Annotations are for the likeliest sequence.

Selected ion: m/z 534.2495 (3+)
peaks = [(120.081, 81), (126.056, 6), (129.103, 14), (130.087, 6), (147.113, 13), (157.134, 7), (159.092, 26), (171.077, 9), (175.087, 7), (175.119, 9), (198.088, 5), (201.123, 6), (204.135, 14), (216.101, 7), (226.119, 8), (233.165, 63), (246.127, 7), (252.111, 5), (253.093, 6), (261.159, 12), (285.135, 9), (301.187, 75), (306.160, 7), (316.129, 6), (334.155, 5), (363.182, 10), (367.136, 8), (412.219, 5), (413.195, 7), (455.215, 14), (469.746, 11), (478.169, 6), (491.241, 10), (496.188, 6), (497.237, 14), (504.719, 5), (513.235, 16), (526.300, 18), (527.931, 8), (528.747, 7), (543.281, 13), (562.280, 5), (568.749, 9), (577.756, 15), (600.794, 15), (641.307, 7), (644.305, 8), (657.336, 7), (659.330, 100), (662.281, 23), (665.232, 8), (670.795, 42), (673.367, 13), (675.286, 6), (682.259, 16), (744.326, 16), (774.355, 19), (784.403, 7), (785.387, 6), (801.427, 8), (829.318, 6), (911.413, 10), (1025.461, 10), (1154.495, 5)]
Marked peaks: y1 +R = 175.119, y2 +M = 306.160, y3 +G = 363.182, y4 +Q = 491.241, y4^2+ = 246.127, y5 +A = 562.280, y6 +P = 659.330, y7 +D = 774.355, y8 +H = 911.413, y9 +N = 1025.461, y9^2+ = 513.235, y10 +E = 1154.495, y10^2+ = 577.756, y11^2+ +W = 670.795, y12^2+ +F = 744.326, b2 +LF = 261.159, y9-NH3^2+ = 504.719, y10-H2O^2+ = 568.749, y11-NH3^2+ = 662.281, a2 = 233.165, NH internal = 252.111, HD internal = 253.093, WE internal = 316.129, FW internal = 334.155, NHD internal = 367.136, immonium F = 120.081, immonium W = 159.092
Leading candidate: LFWENHDPAQGMR (confident, 99%)
PTMs: none
Molecular formula: C71H101N21O20S
Monoisotopic mass: 1599.7252 Da
Precursor mass error: +0.9 ppm
Share of listed intensity explained: 57%
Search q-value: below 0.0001
Source protein: Peptide methionine sulfoxide reductase MsrA (msrA, Q7MYW1)
Protein's organism: Photorhabdus laumondii
Precursor neutral mass: 1599.727 Da
Stretches of unproven order: none
Looks chimeric with: QSALDFHQFPQPGK (3+), giving y1 = 147.113, y2 = 204.135, b2 = 216.101, y3 = 301.187, y5 = 526.300, y6 = 673.367, y7 = 801.427

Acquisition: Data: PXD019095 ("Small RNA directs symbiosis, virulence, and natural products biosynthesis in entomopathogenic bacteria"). Organism of origin: Photorhabdus laumondii. The proteins underwent trypsin digestion. Spectrometer: Q Exactive.